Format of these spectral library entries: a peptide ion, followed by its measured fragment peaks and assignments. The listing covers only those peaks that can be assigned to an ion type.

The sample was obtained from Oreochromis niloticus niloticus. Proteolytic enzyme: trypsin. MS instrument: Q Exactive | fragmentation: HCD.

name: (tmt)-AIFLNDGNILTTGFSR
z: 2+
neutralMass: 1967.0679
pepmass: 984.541
x: [112.087, 120.081, 157.108, 158.092, 172.071, 175.119, 185.092, 203.103, 228.134, 230.077, 230.170, 233.164, 245.124, 261.160, 262.150, 273.212, 285.155, 287.098, 301.207, 386.296, 392.193, 401.141, 409.219, 414.291, 449.214, 466.240, 533.364, 550.262, 561.359, 567.288, 646.447, 651.309, 668.336, 674.443, 781.420, 788.485, 894.504, 903.512, 960.532, 975.536, 976.031, 991.521, 1008.549, 1046.581, 1047.564, 1048.549, 1057.555, 1065.567, 1074.577, 1180.593, 1187.662, 1277.613, 1294.637, 1300.748, 1401.790, 1407.721, 1537.767, 1554.789, 1555.791, 1667.872]
rel: [64, 155, 21, 65, 15, 273, 25, 17, 17, 25, 760, 39, 92, 38, 48, 386, 28, 39, 999, 249, 32, 25, 24, 665, 34, 74, 98, 31, 451, 76, 34, 21, 90, 186, 89, 86, 42, 200, 44, 59, 146, 16, 22, 23, 36, 22, 16, 479, 164, 67, 82, 26, 151, 46, 17, 121, 20, 163, 175, 83]
label: ["immonium R-NH3", "immonium F", "y1-H2O", "y1-NH3", "int(GN)", "y1", "int(TT-H2O)", "int(TT)", "int(LN)", "int(ND)", "tag ion", "int(IF-CO)", "y2-NH3", "int(IF)", "y2", "a1", "int(GNI)", "int(NDG)", "b1", "a2", "y3-NH3", "int(NDGN)", "y3", "b2", "y4-NH3", "y4", "a3", "y5-NH3", "b3", "y5", "a4", "y6-NH3", "y6", "b4", "y7", "b5", "y8", "b6", "b7", "precursor-H2O++", "precursor-NH3++", "y9-NH3", "y9", "a8", "y10-H2O", "y10-NH3", "b8-NH3", "y10", "b8", "y11", "b9", "y12-NH3", "y12", "b10", "b11", "y13", "y14-NH3", "y14", "y14 M+1", "y15"]
Estimated confidence: 99%